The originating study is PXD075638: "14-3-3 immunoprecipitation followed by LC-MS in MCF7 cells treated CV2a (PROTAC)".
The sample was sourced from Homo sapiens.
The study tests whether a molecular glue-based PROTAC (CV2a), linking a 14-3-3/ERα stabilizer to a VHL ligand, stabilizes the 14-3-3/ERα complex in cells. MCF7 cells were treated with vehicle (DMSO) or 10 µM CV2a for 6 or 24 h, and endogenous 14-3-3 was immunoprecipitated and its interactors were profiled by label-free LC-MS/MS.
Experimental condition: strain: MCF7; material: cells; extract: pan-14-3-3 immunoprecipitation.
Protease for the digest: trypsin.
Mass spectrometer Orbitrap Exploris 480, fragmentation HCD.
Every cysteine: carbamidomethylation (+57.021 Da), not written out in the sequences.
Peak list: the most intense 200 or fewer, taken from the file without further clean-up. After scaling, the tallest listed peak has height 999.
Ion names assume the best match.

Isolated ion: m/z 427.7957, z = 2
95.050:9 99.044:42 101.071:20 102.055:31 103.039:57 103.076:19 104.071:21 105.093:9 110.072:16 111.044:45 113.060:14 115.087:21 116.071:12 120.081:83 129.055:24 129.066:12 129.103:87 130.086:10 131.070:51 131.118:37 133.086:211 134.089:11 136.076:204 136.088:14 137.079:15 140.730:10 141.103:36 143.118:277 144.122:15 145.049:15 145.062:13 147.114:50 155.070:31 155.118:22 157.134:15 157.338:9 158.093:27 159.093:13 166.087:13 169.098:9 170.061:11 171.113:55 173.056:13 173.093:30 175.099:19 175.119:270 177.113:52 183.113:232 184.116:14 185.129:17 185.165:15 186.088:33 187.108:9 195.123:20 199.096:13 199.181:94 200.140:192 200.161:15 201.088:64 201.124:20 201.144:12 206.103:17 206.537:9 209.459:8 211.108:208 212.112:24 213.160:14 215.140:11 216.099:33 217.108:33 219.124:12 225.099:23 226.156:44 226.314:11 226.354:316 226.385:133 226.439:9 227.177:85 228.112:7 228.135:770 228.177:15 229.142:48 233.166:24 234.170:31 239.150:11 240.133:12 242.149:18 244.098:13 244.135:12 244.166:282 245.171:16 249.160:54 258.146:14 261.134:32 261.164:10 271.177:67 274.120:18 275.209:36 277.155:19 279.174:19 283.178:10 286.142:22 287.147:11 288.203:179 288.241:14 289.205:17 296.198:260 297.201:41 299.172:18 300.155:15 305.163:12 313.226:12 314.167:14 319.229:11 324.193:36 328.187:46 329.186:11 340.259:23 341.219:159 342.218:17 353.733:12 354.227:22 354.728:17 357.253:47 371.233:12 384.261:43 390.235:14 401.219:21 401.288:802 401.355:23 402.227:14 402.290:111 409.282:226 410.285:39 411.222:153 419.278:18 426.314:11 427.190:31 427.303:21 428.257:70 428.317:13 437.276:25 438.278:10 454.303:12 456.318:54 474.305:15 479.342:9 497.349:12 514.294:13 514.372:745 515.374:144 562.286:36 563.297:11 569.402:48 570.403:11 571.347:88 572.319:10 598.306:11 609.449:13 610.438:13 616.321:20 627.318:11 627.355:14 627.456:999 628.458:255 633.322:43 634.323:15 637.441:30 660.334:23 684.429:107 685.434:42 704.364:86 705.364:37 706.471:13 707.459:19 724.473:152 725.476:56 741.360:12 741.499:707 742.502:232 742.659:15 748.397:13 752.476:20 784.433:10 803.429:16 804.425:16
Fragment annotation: y1 +R (175.119), y2 +L (288.203), y3 +L (401.288), y4 +L (514.372), y5 +L (627.456), y6 +N (741.499), b2 +LN (228.135), b3 +L (341.219), b4 +L (454.303), y1-NH3 (158.093), y2-NH3 (271.177), y3-NH3 (384.261), y4-NH3 (497.349), y6-NH3 (724.473), b2-NH3 (211.108), b3-NH3 (324.193), b4-NH3 (437.276), a2 (200.140), a3 (313.226), parent-NH3^2+ (419.278), int. LL-CO (199.181), int. LL (227.177), int. LLL (340.259), b2-NH3 isotope (212.112), y2 isotope (289.205), y3 isotope (402.290), b4-NH3 isotope (438.278), y4 isotope (515.374), y5 isotope (628.458), y6-NH3 isotope (725.476), y6 isotope (742.502)
Ranking:
#1 LNLLLLR, strong
Modified residues: none | Formula: C40H75N11O9 | Error: +2.2 ppm | Intensity explained: 53% | Bonds covered: 6 of 6 | Precursor neutral mass: 853.577 Da | Order taken from the database: none